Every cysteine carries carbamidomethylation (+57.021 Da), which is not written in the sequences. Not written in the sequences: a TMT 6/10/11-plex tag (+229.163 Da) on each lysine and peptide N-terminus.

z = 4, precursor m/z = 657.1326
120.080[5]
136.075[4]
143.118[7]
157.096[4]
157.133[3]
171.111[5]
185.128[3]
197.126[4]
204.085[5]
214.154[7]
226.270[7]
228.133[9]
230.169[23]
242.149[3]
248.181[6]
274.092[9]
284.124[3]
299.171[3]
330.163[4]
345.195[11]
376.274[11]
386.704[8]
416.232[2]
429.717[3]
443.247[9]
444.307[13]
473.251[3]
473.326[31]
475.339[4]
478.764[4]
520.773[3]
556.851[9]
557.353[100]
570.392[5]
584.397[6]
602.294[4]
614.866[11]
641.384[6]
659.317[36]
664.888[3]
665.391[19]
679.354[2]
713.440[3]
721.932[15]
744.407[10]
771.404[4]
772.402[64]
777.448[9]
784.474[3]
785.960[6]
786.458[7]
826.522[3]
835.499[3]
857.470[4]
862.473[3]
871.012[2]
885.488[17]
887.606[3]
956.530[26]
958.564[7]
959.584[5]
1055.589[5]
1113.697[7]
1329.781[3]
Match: DAGEGLLAVQITDPEGKPK, probability 99%
Calculated monoisotopic mass: 2624.4994 Da
Share of listed intensity explained: 78%
Bonds covered: 16 of 18
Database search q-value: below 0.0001
Measured neutral mass: 2624.501 Da
Order not fixed by the main ion series: P14-E15, G16-K17
Matched peaks:
  557.353 y6++
  772.402 b6
  659.317 b5
  473.326 y2
  956.530 b8
  230.169 intact tag
  665.391 y8++
  885.488 b7
  721.932 y9++
  444.307 y4++
  614.866 y7++
  376.274 y1
  345.195 b1
  744.407 a6
  228.133 VQ internal
  777.448 y10-NH3++
  214.154 QI-CO internal
  1113.697 y6
  143.118 GL-CO internal
  786.458 y10++ M+1
  785.960 y10++
  1055.589 b9
  171.111 GL internal
  602.294 b4
  330.163 ITD internal
  473.251 b3
  1329.781 y8
  157.133 LA-CO internal
  887.606 y4
  284.124 PEG internal
  242.149 QI internal
  299.171 AVQ internal
  185.128 LA internal
  835.499 y11++
  871.012 y12++
  416.232 b2

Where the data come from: The biological source of the sample is Homo sapiens. Experimental condition: strain: SaOS-2; material: osteosarcoma cells; tmt mix: MST4 overexpression and empty vector control, three replicates each. The digestion used trypsin. Data were collected with HCD fragmentation on Orbitrap Fusion.